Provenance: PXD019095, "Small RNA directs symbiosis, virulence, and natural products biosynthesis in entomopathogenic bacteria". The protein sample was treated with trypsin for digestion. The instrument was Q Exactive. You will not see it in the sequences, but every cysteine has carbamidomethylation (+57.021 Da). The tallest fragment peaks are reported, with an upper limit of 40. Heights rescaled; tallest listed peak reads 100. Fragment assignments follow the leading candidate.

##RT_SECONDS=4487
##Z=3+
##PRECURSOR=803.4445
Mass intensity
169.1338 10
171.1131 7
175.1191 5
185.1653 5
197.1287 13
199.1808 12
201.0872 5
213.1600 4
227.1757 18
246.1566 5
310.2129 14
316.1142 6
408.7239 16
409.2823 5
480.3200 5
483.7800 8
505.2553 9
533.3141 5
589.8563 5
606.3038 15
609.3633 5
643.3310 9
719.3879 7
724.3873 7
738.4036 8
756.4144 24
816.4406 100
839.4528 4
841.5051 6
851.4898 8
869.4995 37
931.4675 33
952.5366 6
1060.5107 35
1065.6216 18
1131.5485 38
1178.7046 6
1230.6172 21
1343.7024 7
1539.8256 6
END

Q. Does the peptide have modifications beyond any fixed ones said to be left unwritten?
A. Nope.

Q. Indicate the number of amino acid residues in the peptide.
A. Number of residues: 22.

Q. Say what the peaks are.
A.
175.1191,y1 +R
246.1566,y2 +A
505.2553,y4 +CV
606.3038,y5 +T
719.3879,y6 +L
816.4406,y7 +P
408.7239,y7++
931.4675,y8 +D
1060.5107,y9 +E
1131.5485,y10 +A
1230.6172,y11 +V
1343.7024,y12 +I
1539.8256,y14 +PV
227.1757,b2 +LL
756.4144,b7
869.4995,b8 +I
1065.6216,b10 +PV
1178.7046,b11 +I
738.4036,b7-H2O
851.4898,b8-H2O
199.1808,a2
841.5051,a8
169.1338,PV-CO internal
171.1131,GI internal
185.1653,VI-CO internal
197.1287,PV internal
201.0872,AE internal
213.1600,VI internal
310.2129,IPV internal
316.1142,AED internal
409.2823,PVIV internal
480.3200,PVIVA internal
609.3633,PVIVAE internal

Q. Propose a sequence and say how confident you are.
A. LLIEETGIPVIVAEDPLTCVAR
Match probability: 99%

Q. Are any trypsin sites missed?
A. Zero missed sites.